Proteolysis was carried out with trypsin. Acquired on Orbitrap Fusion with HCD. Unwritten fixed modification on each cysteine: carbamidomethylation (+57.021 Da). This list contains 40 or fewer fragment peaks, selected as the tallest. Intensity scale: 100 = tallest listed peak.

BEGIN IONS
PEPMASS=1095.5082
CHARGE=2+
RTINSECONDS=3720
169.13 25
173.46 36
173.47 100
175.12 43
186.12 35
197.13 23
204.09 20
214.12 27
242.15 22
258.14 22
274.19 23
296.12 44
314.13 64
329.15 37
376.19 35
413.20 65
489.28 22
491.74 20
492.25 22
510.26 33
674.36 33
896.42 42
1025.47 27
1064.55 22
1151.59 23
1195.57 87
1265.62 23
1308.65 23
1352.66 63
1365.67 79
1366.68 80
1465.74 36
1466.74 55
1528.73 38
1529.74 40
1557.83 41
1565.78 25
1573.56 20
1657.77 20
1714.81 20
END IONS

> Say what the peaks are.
{"175.12": "y1", "186.12": "a2", "214.12": "b2", "329.15": "b3", "376.19": "y3", "896.42": "y8", "1025.47": "y9", "1195.57": "y11", "1308.65": "y12", "1365.67": "y13", "1366.68": "y13 isotope", "1528.73": "y14", "1529.74": "y14 isotope", "1657.77": "y15", "1714.81": "y16"}

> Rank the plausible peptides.
NVDFGEYGLVAESGNYVSNR
Reliability: confident

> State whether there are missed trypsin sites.
No missed cleavages.

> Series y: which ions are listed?
y1, y3, y8, y9, y11, y12, y13, y14, y15 and y16.

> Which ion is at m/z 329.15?
The annotation at m/z 329.15 is b3, which stands for the first 3 residues (NVD), charge 1+.